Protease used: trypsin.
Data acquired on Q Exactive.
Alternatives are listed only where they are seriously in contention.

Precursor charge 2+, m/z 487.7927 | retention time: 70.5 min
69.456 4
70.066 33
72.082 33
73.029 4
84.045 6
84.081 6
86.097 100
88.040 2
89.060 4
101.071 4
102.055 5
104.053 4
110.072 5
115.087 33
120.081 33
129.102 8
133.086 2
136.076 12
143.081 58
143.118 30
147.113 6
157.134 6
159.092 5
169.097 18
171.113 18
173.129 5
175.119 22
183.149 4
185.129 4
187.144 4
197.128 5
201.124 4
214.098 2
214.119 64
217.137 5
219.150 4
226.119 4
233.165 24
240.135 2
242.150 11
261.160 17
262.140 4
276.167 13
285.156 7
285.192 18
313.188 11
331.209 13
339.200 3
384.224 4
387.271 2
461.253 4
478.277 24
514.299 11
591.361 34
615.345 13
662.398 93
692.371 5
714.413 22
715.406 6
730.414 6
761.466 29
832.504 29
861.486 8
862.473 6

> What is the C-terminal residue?
Arginine, R.

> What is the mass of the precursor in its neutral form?
973.571 Da, i.e. (m/z − 1.00728) × 2.

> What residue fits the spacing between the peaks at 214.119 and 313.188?
Here the gap is 99.069, a match for valine (V) with its residue mass of 99.068.

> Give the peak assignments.
86.10 = immonium L/I, 662.40 = y6, 214.12 = b3, 143.08 = b2, 591.36 = y5, 115.09 = a2, 120.08 = immonium F, 72.08 = immonium V, 143.12 = AV-CO internal, 761.47 = y7, 832.50 = y8, 233.17 = LF-CO internal, 478.28 = y4, 175.12 = y1, 171.11 = AV internal, 285.19 = a4, 261.16 = LF internal, 331.21 = y3, 313.19 = b4, 242.15 = AAV internal, 157.13 = AL-CO internal, 461.25 = y4-NH3, 185.13 = AL internal, 384.22 = b5

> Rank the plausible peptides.
AAAVALFGVR
Chance of being right: 99%
Alternatives: none close